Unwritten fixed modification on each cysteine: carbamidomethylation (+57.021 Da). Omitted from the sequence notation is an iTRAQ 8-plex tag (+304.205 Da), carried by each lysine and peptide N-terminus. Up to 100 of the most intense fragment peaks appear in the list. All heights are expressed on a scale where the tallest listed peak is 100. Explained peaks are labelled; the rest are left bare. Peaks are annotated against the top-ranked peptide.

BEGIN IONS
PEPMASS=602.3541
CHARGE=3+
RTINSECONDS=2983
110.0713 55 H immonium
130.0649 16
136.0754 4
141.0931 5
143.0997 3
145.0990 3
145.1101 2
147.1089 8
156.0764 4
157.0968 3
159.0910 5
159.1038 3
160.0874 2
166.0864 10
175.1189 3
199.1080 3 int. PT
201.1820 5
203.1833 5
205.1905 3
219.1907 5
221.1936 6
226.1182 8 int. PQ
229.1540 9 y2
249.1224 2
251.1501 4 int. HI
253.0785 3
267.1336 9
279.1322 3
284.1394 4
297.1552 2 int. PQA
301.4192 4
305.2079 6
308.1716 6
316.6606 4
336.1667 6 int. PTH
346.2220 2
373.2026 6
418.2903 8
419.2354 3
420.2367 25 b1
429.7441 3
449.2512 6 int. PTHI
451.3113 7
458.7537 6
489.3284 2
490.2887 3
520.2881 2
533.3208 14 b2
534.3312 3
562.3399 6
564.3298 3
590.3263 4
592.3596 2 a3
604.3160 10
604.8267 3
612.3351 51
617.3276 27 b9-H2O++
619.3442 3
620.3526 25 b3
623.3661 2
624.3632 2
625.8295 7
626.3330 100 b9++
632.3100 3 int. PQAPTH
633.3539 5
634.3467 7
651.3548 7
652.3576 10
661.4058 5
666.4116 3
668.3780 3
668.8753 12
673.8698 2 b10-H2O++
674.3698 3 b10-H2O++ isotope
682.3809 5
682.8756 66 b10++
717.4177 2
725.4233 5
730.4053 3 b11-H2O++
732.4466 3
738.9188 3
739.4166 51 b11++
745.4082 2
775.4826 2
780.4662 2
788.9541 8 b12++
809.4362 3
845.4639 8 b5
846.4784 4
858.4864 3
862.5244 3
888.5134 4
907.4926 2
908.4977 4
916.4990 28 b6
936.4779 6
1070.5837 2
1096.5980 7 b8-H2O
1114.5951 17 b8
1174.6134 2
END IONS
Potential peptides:
1) DISPQAPTHILVIP - confident, 99%
PTMs: only the fixed ones; Formula: C76[13C]7H137N20[15N]O23; Monoisotopic mass: 1804.0401 Da; Error: +0.2 ppm; Share of listed intensity explained: 56%; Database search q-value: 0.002; Protein's organism: Penaeus vannamei; Order taken from the database: P4-Q5, P7-T8, I13-P14

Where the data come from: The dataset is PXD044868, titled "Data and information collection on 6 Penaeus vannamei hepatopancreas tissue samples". Material from Penaeus vannamei was analysed. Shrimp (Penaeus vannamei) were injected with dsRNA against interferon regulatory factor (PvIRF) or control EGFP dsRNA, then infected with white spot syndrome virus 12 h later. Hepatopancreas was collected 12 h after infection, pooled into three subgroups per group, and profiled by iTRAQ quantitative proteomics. The sample: material: hepatopancreas; treatment: white spot syndrome virus infection; time: 12 h post infection. Digestion of the proteins employed trypsin. Acquired on Q Exactive HF.